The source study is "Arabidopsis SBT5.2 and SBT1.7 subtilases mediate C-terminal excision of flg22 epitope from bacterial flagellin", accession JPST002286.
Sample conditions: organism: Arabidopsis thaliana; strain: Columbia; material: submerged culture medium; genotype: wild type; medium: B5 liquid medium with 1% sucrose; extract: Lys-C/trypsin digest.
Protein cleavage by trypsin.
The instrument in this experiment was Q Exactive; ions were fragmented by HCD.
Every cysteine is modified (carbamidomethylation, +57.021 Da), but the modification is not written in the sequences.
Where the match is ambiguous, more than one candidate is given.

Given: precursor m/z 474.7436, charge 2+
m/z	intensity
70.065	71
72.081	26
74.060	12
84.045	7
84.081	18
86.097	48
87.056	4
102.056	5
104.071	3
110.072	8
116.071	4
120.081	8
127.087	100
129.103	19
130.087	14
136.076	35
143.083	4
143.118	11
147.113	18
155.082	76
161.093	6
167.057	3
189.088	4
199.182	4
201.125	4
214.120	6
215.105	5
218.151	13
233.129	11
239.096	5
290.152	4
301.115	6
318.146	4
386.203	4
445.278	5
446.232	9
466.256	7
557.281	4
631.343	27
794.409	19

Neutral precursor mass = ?
The m/z less the proton mass (1.00728), all multiplied by 2, is 947.473 Da.

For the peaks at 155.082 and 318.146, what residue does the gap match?
The gap amounts to 163.064; the matching residue is tyrosine (Y) at residue mass 163.063.

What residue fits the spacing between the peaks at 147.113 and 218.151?
The gap equals 71.038 and corresponds to alanine (A), which has a residue mass of 71.037.

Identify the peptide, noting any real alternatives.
{"GPYGENLAK": "confident, 99%"}

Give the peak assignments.
m/z 147.113: y1
m/z 218.151: y2
m/z 445.278: y4
m/z 631.343: y6
m/z 794.409: y7
m/z 446.232: y8^2
m/z 155.082: b2
m/z 318.146: b3
m/z 129.103: y1-H2O
m/z 130.087: y1-NH3
m/z 201.125: y2-NH3
m/z 127.087: a2
m/z 290.152: a3
m/z 301.115: int. GEN
m/z 70.065: imm. P
m/z 84.045: imm. E-H2O
m/z 84.081: imm. K-NH3
m/z 86.097: imm. L/I
m/z 87.056: imm. N
m/z 102.056: imm. E
m/z 136.076: imm. Y

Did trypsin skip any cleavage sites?
It has none.

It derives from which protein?
Pathogenesis-related protein 1 (PRB1, Q9ZNS4, Arabidopsis thaliana), residues 77 to 85 (not unique: other genes encoding it, 4).

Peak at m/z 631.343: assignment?
m/z 631.343 is assigned as y6, that is, the last 6 residues (GENLAK), charge 1+.